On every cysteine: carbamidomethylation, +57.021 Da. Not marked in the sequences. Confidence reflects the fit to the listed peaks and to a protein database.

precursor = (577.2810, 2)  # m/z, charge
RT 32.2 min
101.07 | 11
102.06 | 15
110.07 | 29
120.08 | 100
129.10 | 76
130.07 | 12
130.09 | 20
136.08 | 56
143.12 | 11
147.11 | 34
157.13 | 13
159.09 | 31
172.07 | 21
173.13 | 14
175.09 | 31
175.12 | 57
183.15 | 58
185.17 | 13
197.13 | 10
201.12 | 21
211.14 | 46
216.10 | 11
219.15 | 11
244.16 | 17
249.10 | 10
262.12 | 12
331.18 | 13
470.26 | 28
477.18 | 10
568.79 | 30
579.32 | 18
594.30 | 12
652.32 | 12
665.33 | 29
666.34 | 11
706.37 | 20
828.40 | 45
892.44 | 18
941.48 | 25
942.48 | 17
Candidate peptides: {"FNWQQQFR": "90%"}
Modifications: none
Molecular formula: C54H72N16O13
Calculated monoisotopic mass: 1152.5465 Da
Bonds covered: 3 of 7
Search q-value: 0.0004
Order not shown by the fragments: F1-N2, Q4-F7
Assigned peaks: 175.12: y1, 706.37: y5, 892.44: y6, 262.12: b2, 101.07: imm(Q), 120.08: imm(F), 159.09: imm(W)

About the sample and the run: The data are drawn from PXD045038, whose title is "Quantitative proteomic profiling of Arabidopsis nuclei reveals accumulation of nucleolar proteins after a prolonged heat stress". Species of origin: Arabidopsis thaliana. Proteins were cut into peptides with trypsin. The instrument in this experiment was Q Exactive Plus.